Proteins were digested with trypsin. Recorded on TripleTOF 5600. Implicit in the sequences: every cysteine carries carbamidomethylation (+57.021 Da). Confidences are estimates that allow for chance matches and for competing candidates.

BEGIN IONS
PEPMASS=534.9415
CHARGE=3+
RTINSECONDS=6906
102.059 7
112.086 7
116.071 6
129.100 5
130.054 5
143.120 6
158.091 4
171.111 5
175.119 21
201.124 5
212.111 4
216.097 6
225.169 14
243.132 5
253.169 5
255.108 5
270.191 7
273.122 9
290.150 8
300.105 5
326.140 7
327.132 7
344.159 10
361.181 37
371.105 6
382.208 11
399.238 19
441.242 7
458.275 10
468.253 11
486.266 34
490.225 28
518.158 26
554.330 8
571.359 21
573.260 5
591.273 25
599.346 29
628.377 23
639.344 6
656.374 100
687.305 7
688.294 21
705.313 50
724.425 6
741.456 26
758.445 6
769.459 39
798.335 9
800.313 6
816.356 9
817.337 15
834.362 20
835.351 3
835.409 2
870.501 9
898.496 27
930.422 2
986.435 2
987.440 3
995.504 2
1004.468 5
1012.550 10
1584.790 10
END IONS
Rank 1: RLESIGLENTEAN(deam)R - very high, 99%
Chemical formula: C65H111N21O26
Matched intensity: 83%
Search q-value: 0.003
Neutral mass: 1601.803 Da
Annotated peaks: y1 +R (175.119) | y2 +N(deam) (290.150) | y3 +A (361.181) | y4 +E (490.225) | y5 +T (591.273) | y6 +N (705.313) | y7 +E (834.362) | y9 +GL (1004.468) | b2 +RL (270.191) | b3 +E (399.238) | b4 +S (486.266) | b5 +I (599.346) | b6 +G (656.374) | b7 +L (769.459) | b8 +E (898.496) | b9 +N (1012.550) | y1-NH3 (158.091) | y2-NH3 (273.122) | y3-NH3 (344.159) | y5-H2O (573.260) | y6-H2O (687.305) | y6-NH3 (688.294) | y7-H2O (816.356) | y7-NH3 (817.337) | y8-NH3 (930.422) | y9-H2O (986.435) | y9-NH3 (987.440) | b2-NH3 (253.169) | b3-NH3 (382.208) | b4-H2O (468.253) | b6-NH3 (639.344) | b8-NH3²⁺ (441.242) | b9-NH3 (995.504) | a4 (458.275) | a5 (571.359) | a6 (628.377) | a7 (741.456) | a8 (870.501) | internal IG-CO (143.120) | internal IG (171.111) | internal SI (201.124) | internal NT (216.097) | internal LE (243.132) | immonium R-NH3 (112.086)